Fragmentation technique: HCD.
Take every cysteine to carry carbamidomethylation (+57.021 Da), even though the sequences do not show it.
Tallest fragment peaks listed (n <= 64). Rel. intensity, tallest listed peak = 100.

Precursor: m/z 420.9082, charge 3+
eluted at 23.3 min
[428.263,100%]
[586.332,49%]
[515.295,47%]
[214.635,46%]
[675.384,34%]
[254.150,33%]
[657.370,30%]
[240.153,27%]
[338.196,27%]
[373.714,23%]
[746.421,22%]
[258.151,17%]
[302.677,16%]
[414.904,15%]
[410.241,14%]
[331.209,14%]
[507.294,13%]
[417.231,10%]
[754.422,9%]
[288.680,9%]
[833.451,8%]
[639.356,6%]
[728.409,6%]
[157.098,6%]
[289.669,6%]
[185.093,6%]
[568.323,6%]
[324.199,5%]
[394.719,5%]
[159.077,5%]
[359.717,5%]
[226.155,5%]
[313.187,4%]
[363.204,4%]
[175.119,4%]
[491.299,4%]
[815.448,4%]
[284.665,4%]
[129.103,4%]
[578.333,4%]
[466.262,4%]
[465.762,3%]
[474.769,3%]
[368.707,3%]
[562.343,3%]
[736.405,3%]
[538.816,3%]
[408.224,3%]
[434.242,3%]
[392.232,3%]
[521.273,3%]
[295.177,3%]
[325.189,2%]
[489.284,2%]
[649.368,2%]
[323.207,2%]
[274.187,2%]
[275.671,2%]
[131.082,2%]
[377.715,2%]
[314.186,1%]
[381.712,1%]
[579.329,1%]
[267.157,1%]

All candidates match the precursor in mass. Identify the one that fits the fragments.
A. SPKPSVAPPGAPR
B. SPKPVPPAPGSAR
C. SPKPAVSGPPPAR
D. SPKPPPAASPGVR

SPKPPPAASPGVR, listed as D. b and y ion matches: 7 for A, 7 for B, 7 for C and 27 for D.

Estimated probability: 99%
Matched peaks: [(175.119, "y1"), (274.187, "y2"), (331.209, "y3"), (428.263, "y4"), (214.635, "y4++"), (515.295, "y5"), (258.151, "y5++"), (586.332, "y6"), (657.370, "y7"), (754.422, "y8"), (377.715, "y8++"), (474.769, "y10++"), (538.816, "y11++"), (185.093, "b2"), (313.187, "b3"), (157.098, "b3++"), (410.241, "b4"), (507.294, "b5"), (254.150, "b5++"), (302.677, "b6++"), (675.384, "b7"), (338.196, "b7++"), (746.421, "b8"), (373.714, "b8++"), (833.451, "b9"), (417.231, "b9++"), (465.762, "b10++"), (314.186, "y3-NH3"), (568.323, "y6-H2O"), (284.665, "y6-H2O++"), (639.356, "y7-H2O"), (736.405, "y8-H2O"), (368.707, "y8-H2O++"), (578.333, "y12-H2O++"), (295.177, "b3-H2O"), (392.232, "b4-H2O"), (489.284, "b5-H2O"), (728.409, "b8-H2O"), (815.448, "b9-H2O"), (408.224, "b9-H2O++"), (414.904, "precursor-H2O+++"), (131.082, "int AS-CO"), (159.077, "int AS"), (226.155, "int PK"), (323.207, "int PKP"), (363.204, "int PPPA"), (434.242, "int PPPAA"), (521.273, "int PPPAAS"), (466.262, "b10++ iso1")]